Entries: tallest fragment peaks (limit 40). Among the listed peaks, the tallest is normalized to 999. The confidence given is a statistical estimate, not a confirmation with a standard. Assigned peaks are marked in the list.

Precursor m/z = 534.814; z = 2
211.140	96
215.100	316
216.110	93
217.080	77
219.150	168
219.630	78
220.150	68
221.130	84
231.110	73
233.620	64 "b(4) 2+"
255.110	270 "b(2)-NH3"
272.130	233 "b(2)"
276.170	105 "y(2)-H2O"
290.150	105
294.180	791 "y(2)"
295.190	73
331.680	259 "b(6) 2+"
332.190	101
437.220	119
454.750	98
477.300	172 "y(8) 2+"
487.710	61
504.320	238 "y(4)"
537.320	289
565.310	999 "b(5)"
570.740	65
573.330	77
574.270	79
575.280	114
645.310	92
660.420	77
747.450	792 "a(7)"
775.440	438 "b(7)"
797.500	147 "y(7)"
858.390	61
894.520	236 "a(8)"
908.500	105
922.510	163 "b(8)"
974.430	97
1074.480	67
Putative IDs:
* DRPPVPIFK: firm
Matched intensity: 64%
Stretches of unproven order: none

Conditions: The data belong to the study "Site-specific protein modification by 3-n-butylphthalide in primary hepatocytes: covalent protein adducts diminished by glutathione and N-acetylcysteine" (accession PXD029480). Sample organism: Rattus norvegicus. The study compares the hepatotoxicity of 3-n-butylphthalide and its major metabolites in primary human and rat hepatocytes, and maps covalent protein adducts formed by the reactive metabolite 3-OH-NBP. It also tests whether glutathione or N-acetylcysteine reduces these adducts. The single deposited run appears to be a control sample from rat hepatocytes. The peptides come from proteins digested with trypsin. Analysis was carried out on Q Exactive HF-X.